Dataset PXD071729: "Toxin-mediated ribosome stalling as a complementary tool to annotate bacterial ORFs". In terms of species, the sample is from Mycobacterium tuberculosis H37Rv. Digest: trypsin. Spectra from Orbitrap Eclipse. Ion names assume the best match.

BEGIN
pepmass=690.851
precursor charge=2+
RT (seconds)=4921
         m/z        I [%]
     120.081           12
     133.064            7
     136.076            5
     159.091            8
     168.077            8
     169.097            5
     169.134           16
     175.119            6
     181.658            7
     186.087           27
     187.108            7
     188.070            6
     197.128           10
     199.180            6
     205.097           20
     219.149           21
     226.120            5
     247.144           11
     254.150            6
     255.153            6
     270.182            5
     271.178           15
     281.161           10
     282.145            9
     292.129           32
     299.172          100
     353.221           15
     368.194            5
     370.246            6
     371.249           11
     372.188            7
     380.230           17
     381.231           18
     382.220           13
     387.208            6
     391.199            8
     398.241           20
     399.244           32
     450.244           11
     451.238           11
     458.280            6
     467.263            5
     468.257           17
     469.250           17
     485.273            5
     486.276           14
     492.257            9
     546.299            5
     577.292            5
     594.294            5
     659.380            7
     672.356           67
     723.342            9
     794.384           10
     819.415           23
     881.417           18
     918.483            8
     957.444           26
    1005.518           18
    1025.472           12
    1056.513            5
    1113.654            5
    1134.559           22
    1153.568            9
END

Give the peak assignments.
120.081 -> immonium F, 175.119 -> y1, 219.149 -> a2, 247.144 -> b2, 546.299 -> y5, 659.380 -> y6, 819.415 -> y7, 918.483 -> y8, 1005.518 -> y9, 1134.559 -> y10

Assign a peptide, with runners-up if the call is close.
FVESVC[+57.0215]LSNLGR (99%)

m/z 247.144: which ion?
The m/z 247.144 peak is b2, meaning the first 2 residues (FV), charge 1+.

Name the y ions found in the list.
y1, y5, y6, y7, y8, y9 and y10.